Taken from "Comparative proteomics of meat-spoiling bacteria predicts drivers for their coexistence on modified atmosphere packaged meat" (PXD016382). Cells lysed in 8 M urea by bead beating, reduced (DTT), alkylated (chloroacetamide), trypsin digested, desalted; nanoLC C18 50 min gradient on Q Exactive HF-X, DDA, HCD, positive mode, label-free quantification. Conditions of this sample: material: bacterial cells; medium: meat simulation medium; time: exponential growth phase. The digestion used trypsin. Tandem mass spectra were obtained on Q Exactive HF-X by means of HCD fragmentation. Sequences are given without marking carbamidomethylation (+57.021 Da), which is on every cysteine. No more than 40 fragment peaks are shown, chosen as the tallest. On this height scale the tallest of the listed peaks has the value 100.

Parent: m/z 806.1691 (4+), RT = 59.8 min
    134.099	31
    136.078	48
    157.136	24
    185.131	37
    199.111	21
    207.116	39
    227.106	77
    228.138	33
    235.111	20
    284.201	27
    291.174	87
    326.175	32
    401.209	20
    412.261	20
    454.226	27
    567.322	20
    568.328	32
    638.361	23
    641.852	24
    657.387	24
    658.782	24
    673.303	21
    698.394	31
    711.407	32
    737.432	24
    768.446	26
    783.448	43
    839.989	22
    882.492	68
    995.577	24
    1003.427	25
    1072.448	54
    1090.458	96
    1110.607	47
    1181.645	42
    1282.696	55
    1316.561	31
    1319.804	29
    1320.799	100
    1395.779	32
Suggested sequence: AYATHEGDTGSPEVQIAVLTADINSLNGHLK 99%
PTMs: none
Monoisotopic mass: 3220.6000 Da
Mass error: +14.7 ppm
Bond coverage: 15 of 30
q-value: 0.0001
Source protein: Small ribosomal subunit protein uS15 (rpsO, A0A1D2JQP6)
Protein positions: 14-44
Order taken from the database: A1-Y2, A3-E6, G7-G10, P12-E13, V14-Q15, A17-V18, S25-L26, N27-K31
Ion assignments: y(5) (568.328), y(7) (768.446), y(8) (882.492), y(9) (995.577), y(10) (1110.607), y(11) (1181.645), y(12) (1282.696), y(12)^2+ (641.852), y(13) (1395.779), y(13)^2+ (698.394), y(15)^2+ (783.448), y(16)^2+ (839.989), y(20)^3+ (711.407), b(2) (235.111), b(6) (673.303), b(10) (1003.427), b(11) (1090.458), b(13) (1316.561), b(13)^2+ (658.782), b(11)-18 (1072.448), a(2) (207.116), internal IA-28 (157.136), internal IA (185.131), internal PE-28 (199.111), internal PE (227.106), internal VQ (228.138), internal IAV (284.201), internal PEV (326.175), internal LTAD (401.209), internal VQIA (412.261), internal PEVQI (567.322), internal PEVQIA (638.361), Imm-Y (136.078)